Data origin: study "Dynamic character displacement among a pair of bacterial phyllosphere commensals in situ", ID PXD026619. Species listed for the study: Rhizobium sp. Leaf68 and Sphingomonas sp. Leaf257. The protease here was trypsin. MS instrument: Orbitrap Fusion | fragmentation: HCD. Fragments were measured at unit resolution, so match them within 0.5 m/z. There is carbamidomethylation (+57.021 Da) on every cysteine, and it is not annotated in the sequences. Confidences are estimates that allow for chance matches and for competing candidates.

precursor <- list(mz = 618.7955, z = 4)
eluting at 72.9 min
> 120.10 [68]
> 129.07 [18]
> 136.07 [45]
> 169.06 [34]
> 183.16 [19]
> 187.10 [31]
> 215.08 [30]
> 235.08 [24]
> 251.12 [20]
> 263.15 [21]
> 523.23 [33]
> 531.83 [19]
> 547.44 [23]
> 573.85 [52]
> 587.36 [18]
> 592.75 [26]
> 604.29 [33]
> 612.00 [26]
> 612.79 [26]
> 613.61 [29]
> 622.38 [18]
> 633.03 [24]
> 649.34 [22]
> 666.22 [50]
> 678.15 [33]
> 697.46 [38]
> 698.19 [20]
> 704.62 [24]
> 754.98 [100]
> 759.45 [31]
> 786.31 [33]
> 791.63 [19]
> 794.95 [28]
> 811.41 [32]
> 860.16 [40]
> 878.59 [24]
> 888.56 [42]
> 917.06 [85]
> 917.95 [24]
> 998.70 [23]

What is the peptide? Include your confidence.
VDFDYGGPIDETTRFHVGGYAR - very high

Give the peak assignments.
y5	523.23
y6	622.38
y7	759.45
y9²⁺	531.83
y11²⁺	633.03
y13²⁺	754.98
y14²⁺	811.41
y15²⁺	860.16
y15³⁺	573.85
y16³⁺	592.75
y17²⁺	917.06
y18²⁺	998.70
y18³⁺	666.22
y19³⁺	704.62
b2	215.08
y6-H2O	604.29
a2	187.10
y12²⁺ or b6	697.46
y16²⁺ or y8-H2O	888.56
imm F	120.10
imm Y	136.07

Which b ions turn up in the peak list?
b2.

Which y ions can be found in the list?
y5, y6, y7, y9, y11, y13, y14, y15, y16, y17, y18 and y19.